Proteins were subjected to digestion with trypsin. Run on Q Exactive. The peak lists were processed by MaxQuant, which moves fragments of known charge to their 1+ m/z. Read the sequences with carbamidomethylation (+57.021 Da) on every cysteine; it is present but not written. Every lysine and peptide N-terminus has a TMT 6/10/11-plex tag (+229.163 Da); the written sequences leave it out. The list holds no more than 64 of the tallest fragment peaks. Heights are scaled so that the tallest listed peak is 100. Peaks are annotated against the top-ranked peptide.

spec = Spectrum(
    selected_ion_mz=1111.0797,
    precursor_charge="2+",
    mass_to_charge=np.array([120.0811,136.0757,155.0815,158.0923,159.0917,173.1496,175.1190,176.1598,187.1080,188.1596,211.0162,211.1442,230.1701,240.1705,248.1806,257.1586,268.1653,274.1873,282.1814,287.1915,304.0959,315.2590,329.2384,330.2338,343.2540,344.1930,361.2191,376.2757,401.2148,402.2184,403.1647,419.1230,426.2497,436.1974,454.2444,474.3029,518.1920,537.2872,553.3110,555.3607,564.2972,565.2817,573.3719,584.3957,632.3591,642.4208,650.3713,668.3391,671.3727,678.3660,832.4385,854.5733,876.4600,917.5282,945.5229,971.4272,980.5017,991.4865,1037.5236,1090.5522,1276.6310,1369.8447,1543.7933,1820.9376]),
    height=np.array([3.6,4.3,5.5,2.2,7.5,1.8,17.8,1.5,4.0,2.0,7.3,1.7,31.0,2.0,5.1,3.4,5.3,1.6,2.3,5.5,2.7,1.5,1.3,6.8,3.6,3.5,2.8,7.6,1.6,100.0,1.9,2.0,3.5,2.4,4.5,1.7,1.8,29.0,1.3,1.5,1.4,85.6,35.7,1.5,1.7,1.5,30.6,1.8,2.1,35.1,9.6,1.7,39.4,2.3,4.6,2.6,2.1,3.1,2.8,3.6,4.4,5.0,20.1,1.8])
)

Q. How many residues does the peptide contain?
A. 18 residues in total.

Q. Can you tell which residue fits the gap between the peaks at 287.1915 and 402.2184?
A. A difference of 115.0269 is observed; it matches aspartate (D), residue mass 115.0269.

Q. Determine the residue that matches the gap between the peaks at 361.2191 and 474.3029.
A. The observed gap, 113.0838, agrees with the residue mass of leucine or isoleucine (L/I), 113.0841.

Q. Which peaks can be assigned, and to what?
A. 402.2184 [b2] | 565.2817 [b3] | 876.4600 [y8] | 573.3719 [y5] | 678.3660 [b4] | 230.1701 [whole tag] | 650.3713 [a4] | 537.2872 [a3] | 1543.7933 [y14] | 175.1190 [y1] | 832.4385 [b6] | 159.0917 [imm(W)] | 287.1915 [b1] | 155.0815 [internal PG] | 268.1653 [internal IPG] | 945.5229 [b7] | 454.2444 [internal PGIW] | 1276.6310 [y11] | 136.0757 [imm(Y)] | 187.1080 [internal SV] | 1090.5522 [y10] | 344.1930 [y3-NH3] | 257.1586 [y2-NH3] | 991.4865 [y9] | 361.2191 [y3] | 304.0959 [internal DGM] | 917.5282 [a7] | 158.0923 [y1-NH3] | 671.3727 [y6-NH3] | 419.1230 [internal DGMD] | 403.1647 [internal VDGM] | 668.3391 [internal PGIWVD] | 474.3029 [y4] | 211.1442 [internal IP] | 274.1873 [y2] | 555.3607 [y5-H2O] | 553.3110 [internal PGIWV]

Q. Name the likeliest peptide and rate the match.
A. GDYIPGIWVDGMDVLSVR
Posterior probability: 99%
Alternative assignments: none found